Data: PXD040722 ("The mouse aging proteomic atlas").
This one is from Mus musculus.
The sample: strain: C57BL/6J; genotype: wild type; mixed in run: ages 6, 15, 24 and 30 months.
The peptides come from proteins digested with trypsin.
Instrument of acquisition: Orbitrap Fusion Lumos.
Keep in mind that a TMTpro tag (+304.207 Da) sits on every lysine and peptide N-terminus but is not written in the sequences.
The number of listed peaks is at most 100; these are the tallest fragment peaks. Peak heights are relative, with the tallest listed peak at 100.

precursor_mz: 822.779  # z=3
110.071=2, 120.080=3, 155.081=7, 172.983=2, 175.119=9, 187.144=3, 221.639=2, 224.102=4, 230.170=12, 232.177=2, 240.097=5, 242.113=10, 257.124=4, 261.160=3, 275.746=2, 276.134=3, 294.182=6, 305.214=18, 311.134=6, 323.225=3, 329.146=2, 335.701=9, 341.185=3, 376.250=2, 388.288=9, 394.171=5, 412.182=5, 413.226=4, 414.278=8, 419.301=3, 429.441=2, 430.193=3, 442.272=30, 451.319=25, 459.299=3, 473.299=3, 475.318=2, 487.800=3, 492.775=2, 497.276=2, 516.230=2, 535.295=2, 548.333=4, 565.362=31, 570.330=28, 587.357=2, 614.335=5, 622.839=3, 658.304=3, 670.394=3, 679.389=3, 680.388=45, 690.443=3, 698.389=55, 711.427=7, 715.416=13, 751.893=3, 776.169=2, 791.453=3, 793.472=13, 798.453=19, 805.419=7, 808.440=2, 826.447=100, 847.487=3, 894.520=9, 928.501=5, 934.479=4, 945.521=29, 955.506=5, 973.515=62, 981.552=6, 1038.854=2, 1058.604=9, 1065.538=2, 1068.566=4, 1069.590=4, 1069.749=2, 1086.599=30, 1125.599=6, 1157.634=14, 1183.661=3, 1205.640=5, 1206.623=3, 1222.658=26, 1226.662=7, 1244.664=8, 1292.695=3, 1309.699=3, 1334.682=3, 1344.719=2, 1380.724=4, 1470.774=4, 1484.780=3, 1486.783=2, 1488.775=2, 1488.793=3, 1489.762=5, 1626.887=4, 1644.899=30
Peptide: HQQQFLASPGSSTIDNK (99%)
Molecular formula: C95[13C]14H174N26[15N]4O34
Theoretical neutral mass: 2465.3160 Da
Share of listed intensity explained: 73%
Order not fixed by the main ion series: G10-S11
Assignments: {"110.07": "imm. H", "120.08": "imm. F", "155.08": "internal PG", "221.64": "b1(2+)", "224.10": "internal SPG-H2O", "242.11": "internal SPG", "257.12": "internal QQ", "261.16": "internal FL", "276.13": "internal QF", "305.21": "whole tag", "329.15": "internal SPGS", "341.19": "b3-NH3(2+)", "414.28": "a1", "430.19": "internal PGSST", "442.27": "b1", "451.32": "y1", "535.30": "b6-NH3(2+)", "548.33": "y2-NH3", "565.36": "y2", "570.33": "b2", "622.84": "b8(2+)", "670.39": "a3", "680.39": "y3", "698.39": "b3", "793.47": "y4", "798.45": "a4", "808.44": "b4-H2O", "826.45": "b4", "894.52": "y5", "945.52": "a5", "955.51": "b5-H2O", "973.52": "b5", "981.55": "y6", "1058.60": "a6", "1086.60": "b6", "1125.60": "y8", "1157.63": "b7", "1205.64": "y9-NH3", "1222.66": "y9", "1226.66": "b8-H2O", "1244.66": "b8", "1309.70": "y10", "1380.72": "y11"}